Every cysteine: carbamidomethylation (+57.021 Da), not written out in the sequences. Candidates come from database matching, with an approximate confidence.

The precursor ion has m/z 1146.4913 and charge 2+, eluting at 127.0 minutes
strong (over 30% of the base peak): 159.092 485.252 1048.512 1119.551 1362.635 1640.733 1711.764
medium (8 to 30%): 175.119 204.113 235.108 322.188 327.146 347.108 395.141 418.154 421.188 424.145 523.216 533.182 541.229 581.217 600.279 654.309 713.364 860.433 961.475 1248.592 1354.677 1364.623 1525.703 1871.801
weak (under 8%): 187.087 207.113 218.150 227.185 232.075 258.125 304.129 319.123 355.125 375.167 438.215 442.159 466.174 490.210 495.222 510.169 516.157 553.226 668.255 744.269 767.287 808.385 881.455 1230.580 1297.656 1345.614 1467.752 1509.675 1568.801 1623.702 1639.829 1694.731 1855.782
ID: YAWCADYNEASTFLDYFR - 99%
Elemental formula: C106H138N24O32S | Monoisotopic mass: 2290.9630 Da | Intensity explained: 75% | Backbone bonds with an ion: 16 of 17 | Observed mass: 2290.968 Da | Order taken from the database: Y1-A2
Peak identities: 159.092 immonium W | 175.119 y1 | 207.113 a2 | 232.075 CA internal | 235.108 b2 | 258.125 AW internal | 322.188 y2 | 418.154 AWC internal | 421.188 b3 | 485.252 y3 | 510.169 CADY internal | 533.182 WCAD internal | 553.226 a4 | 581.217 b4 | 600.279 y4 | 713.364 y5 | 767.287 b6 | 860.433 y6 | 961.475 y7 | 1048.512 y8 | 1119.551 y9 | 1230.580 y10-H2O | 1248.592 y10 | 1345.614 y11-NH3 | 1362.635 y11 | 1525.703 y12 | 1623.702 y13-NH3 | 1640.733 y13 | 1694.731 y14-NH3 | 1711.764 y14 | 1871.801 y15

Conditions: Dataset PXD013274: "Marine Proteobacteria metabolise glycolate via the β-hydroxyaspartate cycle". The sample under study is from Paracoccus denitrificans PD1222. Recorded for this sample: strain: PD1222; material: cells; time: mid-exponential phase; extract: SDS lysate, tryptic peptides (SP3). Digestion enzyme: trypsin. Spectrometer: Q Exactive.